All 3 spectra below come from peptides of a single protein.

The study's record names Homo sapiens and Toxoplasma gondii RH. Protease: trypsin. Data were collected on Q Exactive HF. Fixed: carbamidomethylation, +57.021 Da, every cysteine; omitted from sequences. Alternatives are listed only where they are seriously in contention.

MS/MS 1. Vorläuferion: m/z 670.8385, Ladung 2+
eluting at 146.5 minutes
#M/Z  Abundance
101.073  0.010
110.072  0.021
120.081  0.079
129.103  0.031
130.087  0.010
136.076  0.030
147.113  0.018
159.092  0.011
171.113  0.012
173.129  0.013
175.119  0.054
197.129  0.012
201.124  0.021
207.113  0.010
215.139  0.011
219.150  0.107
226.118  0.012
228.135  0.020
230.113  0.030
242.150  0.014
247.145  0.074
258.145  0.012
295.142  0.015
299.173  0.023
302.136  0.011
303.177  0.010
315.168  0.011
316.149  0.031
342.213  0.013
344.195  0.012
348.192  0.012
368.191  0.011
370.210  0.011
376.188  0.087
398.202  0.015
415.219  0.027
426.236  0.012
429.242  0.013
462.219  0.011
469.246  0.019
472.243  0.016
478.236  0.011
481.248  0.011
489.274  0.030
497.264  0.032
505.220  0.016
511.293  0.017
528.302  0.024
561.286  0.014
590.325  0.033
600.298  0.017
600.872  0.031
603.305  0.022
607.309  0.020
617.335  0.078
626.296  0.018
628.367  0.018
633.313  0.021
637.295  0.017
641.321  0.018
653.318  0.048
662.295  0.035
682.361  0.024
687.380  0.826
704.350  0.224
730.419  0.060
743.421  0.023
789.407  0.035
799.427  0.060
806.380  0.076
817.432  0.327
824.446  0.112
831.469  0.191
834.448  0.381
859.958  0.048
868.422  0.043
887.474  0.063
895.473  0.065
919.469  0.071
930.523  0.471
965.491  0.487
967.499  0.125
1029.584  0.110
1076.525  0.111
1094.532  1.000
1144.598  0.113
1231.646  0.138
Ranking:
#1 FVEMFPTNLSR: 0.99
Peak assignments: 175.119 is y1 +R; 489.274 is y4 +NLS; 590.325 is y5 +T; 687.380 is y6 +P; 344.195 is y6(2+); 834.448 is y7 +F; 965.491 is y8 +M; 1094.532 is y9 +E; 247.145 is b2 +FV; 376.188 is b3 +E; 1076.525 is y9-H2O; 219.150 is a2; 348.192 is a3; 173.129 is internal LS-CO; 201.124 is internal LS; 228.135 is internal NL; 315.168 is internal NLS; 426.236 is internal PTNL; 120.081 is immonium F

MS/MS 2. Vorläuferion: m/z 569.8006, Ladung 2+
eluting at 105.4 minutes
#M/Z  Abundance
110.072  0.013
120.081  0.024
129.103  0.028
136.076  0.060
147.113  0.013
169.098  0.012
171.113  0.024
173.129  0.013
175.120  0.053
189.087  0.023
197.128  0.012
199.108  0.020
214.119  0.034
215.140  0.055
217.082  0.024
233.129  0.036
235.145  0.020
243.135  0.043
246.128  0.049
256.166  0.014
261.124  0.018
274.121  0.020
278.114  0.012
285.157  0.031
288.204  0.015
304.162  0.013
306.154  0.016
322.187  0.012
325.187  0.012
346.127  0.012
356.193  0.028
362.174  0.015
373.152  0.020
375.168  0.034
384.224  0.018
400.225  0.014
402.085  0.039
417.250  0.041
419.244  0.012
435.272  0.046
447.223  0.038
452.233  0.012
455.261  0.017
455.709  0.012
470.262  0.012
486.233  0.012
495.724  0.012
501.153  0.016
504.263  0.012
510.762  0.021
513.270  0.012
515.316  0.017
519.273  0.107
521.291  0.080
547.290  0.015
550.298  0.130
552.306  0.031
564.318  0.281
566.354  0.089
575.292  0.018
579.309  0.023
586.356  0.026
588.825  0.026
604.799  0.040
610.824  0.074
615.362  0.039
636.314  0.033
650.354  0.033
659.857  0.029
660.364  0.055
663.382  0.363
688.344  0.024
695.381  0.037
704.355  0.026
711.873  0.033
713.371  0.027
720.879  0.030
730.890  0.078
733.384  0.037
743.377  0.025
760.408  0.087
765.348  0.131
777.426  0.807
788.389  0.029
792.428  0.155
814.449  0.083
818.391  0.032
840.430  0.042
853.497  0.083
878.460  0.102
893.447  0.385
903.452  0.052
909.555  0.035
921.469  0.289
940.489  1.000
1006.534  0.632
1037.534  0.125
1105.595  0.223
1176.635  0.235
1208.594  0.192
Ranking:
#1 TPYNVFLER: 0.99
Peak assignments: 175.120 is y1 +R; 304.162 is y2 +E; 417.250 is y3 +L; 564.318 is y4 +F; 663.382 is y5 +V; 777.426 is y6 +N; 940.489 is y7 +Y; 1037.534 is y8 +P; 519.273 is y8(2+); 199.108 is b2 +TP; 362.174 is b3 +Y; 575.292 is b5 +NV; 400.225 is y3-NH3; 547.290 is y4-NH3; 760.408 is y6-NH3; 510.762 is y8-NH3(2+); 171.113 is a2; 375.168 is internal PYN; 120.081 is immonium F; 136.076 is immonium Y

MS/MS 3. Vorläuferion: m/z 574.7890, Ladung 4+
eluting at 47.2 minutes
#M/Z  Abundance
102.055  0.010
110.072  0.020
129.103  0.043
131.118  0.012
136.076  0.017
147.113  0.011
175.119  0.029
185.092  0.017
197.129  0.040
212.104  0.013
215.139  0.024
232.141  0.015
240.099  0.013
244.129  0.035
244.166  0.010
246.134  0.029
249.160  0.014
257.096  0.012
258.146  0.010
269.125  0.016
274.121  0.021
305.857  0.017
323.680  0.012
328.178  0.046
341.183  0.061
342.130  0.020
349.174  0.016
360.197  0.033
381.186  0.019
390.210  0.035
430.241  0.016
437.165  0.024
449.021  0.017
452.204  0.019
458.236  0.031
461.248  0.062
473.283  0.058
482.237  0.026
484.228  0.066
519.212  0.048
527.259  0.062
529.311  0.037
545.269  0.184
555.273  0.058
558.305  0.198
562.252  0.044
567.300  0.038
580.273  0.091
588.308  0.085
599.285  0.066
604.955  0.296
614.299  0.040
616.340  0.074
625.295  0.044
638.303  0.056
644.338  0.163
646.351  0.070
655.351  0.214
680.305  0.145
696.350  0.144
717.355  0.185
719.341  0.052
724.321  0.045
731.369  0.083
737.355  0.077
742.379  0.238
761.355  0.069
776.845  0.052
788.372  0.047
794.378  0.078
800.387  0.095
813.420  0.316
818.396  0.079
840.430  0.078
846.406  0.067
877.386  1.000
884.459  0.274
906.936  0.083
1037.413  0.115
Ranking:
#1 SRDVSVSSSPSVSHAASPPAGASR: 0.99
Peak assignments: 175.119 is y1 +R; 390.210 is y4 +GAS; 461.248 is y5 +A; 558.305 is y6 +P; 655.351 is y7 +P; 328.178 is y7(2+); 742.379 is y8 +S; 813.420 is y9 +A; 884.459 is y10 +A; 341.183 is y11(3+) +H; 696.350 is y15(2+); 458.236 is b4; 545.269 is b5 +S; 644.338 is b6 +V; 731.369 is b7 +S; 818.396 is b8 +S; 638.303 is b13(2+); 580.273 is b18(3+); 527.259 is b5-H2O; 800.387 is b8-H2O; 430.241 is a4; 616.340 is a6; 185.092 is internal SP; 110.072 is immonium H

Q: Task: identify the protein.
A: Vacuolar sorting protein 9 (Vps9) domain-containing protein (BN1205_025370, B6KJB2, Toxoplasma gondii).

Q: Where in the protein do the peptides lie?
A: SRDVSVSSSPSVSHAASPPAGASR (658-681), TPYNVFLER (871-879), FVEMFPTNLSR (895-905).

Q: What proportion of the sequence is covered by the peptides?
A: 44 out of 1326 residues (3%).